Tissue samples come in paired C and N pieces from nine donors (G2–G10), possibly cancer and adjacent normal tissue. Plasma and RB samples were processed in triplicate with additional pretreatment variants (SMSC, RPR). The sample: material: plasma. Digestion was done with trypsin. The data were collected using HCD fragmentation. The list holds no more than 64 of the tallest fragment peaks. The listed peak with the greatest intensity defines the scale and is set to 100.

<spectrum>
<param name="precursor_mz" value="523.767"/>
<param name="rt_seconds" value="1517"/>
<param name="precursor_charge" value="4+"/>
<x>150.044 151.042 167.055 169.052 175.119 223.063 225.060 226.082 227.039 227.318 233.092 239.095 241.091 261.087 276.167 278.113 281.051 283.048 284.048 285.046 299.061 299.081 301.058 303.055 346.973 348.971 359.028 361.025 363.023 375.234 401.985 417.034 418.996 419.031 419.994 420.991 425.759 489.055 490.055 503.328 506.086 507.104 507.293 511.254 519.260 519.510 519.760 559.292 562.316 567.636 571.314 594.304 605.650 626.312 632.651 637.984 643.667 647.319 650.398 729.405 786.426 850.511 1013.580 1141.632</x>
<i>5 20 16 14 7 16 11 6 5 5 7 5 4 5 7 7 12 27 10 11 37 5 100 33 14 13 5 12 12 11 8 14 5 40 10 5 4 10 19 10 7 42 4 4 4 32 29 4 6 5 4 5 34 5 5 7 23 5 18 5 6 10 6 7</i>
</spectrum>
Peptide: YNNENTSKQYSLFKVTR
Probability correct: 99%
Elemental formula: C92H142N26O30
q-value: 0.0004
Observed mass: 2091.039 Da
What each peak is: 175.119 -> y1, 276.167 -> y2, 375.234 -> y3, 503.328 -> y4, 650.398 -> y5, 850.511 -> y7, 425.759 -> y7^2+, 1013.580 -> y8, 507.293 -> y8^2+, 1141.632 -> y9, 571.314 -> y9^2+, 729.405 -> y12^2+, 786.426 -> y13^2+, 567.636 -> y14^3+, 605.650 -> y15^3+, 643.667 -> y16^3+, 278.113 -> b2, 562.316 -> y9-18^2+, 261.087 -> b2-17, 519.260 -> precursor-18^4+, 519.510 -> precursor-17^4+, 511.254 -> YSLF internal, 519.760 -> precursor-17^4+ isotope